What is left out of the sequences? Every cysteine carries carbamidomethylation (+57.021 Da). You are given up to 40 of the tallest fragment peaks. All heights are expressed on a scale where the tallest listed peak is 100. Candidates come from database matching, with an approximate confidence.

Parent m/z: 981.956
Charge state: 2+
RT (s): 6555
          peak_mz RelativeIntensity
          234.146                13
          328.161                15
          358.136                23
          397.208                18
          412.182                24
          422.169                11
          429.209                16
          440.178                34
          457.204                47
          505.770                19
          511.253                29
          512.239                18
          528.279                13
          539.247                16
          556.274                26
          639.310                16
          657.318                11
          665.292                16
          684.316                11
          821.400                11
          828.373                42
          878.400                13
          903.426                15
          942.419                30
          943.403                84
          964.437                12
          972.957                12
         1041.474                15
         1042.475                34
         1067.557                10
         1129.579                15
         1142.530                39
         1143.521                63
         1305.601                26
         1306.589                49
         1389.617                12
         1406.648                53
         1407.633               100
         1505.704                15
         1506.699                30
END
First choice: VGGNEVTYTVN[Deamidated]GSTADYSK - 98%
Explained intensity: 68%
Bond coverage: 12 of 18
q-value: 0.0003
Residues the ladder does not order: V1-N4, G12-S13, T14-A15, S18-K19
Peak identities:
  234.15 y2
  328.16 b4
  358.14 int GGNE
  397.21 y3
  429.21 a5
  440.18 b5-NH3
  457.20 b5
  512.24 y4
  528.28 a6
  539.25 b6-NH3
  556.27 b6
  639.31 b7-H2O
  657.32 b7
  684.32 y6
  828.37 y8
  903.43 b9-H2O
  943.40 y9
  972.96 p-H2O(2+)
  1042.48 y10
  1143.52 y11
  1306.59 y12
  1389.62 y13-H2O
  1407.63 y13
  1506.70 y14

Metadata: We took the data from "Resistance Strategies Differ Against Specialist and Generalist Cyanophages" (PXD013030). The sample: organism: Synechococcus; treatment: cyanophage infection. Proteins were digested with trypsin. Fragmentation by HCD; spectra measured on Q Exactive.